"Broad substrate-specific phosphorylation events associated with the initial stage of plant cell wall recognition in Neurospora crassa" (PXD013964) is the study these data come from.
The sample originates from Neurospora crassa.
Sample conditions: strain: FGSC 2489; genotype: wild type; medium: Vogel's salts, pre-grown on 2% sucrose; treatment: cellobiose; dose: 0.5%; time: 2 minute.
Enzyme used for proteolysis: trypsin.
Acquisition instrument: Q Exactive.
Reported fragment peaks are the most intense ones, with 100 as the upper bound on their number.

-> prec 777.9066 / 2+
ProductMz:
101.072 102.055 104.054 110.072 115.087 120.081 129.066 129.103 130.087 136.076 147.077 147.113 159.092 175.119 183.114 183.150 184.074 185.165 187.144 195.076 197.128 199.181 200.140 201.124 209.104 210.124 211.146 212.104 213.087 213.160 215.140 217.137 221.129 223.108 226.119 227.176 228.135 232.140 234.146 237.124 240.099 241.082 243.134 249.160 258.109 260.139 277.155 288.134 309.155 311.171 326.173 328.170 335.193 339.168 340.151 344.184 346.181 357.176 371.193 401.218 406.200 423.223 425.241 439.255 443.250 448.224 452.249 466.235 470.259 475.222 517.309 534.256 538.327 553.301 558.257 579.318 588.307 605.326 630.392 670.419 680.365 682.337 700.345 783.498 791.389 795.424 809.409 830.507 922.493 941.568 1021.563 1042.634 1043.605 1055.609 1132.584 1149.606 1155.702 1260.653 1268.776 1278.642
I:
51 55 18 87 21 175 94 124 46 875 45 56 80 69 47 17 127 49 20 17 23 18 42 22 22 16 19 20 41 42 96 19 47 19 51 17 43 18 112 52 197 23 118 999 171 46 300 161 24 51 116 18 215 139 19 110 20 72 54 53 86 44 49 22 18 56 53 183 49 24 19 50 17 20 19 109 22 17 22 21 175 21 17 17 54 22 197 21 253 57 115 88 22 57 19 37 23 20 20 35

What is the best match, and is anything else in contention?
YIEQVIETLMTSK, confident, 99%

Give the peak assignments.
mz,ion
147.113,y1
234.146,y2
335.193,y3
466.235,y4
579.318,y5
680.365,y6
809.409,y7
922.493,y8
1021.563,y9
277.155,b2
406.200,b3
534.256,b4
129.103,y1-H2O
130.087,y1-NH3
448.224,y4-H2O
1132.584,y10-NH3
1260.653,y11-H2O
249.160,a2
185.165,int. VI-CO
187.144,int. TL-CO
197.128,int. TL-H2O
200.140,int. QV-CO
213.160,int. VI
215.140,int. TL
228.135,int. QV
240.099,int. EQ-H2O
243.134,int. IE
258.109,int. EQ
326.173,int. IET-H2O
328.170,int. TLM-H2O
339.168,int. EQV-H2O
344.184,int. IET
346.181,int. TLM
357.176,int. EQV
371.193,int. IEQ
443.250,int. VIET
470.259,int. IEQV
475.222,int. ETLM
101.072,immonium Q
102.055,immonium E
104.054,immonium M
136.076,immonium Y